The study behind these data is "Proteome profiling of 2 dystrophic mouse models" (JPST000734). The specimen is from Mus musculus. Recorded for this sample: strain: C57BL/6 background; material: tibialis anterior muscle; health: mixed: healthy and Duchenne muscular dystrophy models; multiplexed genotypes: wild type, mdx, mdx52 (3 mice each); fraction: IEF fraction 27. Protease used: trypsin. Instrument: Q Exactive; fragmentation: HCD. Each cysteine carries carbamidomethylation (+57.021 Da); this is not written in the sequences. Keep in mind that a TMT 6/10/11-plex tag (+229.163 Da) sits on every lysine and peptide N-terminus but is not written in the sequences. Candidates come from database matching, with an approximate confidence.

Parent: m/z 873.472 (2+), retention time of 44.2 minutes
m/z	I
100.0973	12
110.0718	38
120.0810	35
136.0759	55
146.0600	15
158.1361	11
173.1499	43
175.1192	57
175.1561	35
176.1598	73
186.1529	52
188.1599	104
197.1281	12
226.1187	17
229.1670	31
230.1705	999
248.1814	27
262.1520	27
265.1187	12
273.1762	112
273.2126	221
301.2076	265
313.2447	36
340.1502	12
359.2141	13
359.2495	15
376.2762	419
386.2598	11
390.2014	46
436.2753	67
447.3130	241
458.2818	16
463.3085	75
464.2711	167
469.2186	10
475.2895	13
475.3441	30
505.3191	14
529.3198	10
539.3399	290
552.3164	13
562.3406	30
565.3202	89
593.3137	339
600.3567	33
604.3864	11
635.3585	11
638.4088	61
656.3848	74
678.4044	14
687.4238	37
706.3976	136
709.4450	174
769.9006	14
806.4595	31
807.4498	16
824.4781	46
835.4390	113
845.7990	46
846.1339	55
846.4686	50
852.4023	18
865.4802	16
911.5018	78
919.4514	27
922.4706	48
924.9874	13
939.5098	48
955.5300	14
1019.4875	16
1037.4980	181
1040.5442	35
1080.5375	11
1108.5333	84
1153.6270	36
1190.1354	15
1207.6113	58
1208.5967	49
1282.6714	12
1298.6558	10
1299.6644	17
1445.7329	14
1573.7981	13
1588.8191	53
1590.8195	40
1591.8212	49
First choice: AYELQ(deam)SDAVYK [firm, 99%]
Elemental formula: C74[13C]8H126N14[15N]2O25
Calculated monoisotopic mass: 1744.9289 Da
Share of listed intensity explained: 67%
Organism: Mus musculus
Measured neutral mass: 1744.929 Da
Labelled peaks: imm Y = 136.0759; tag ion = 230.1705; a1 = 273.2126; b1 = 301.2076; y1-NH3 = 359.2495; y1 = 376.2762; a2 = 436.2753; b2 = 464.2711; y2 = 539.3399; a3 = 565.3202; b3 = 593.3137; y3 = 638.4088; a4 = 678.4044; b4 = 706.3976; y4 = 709.4450; y5-H2O = 806.4595; y5-NH3 = 807.4498; y5 = 824.4781; b5 = 835.4390; y6 = 911.5018; b6 = 922.4706; b7-H2O = 1019.4875; b7 = 1037.4980; y7 = 1040.5442; a8 = 1080.5375; b8 = 1108.5333; y8 = 1153.6270; b9 = 1207.6113; y9 = 1282.6714; y10 = 1445.7329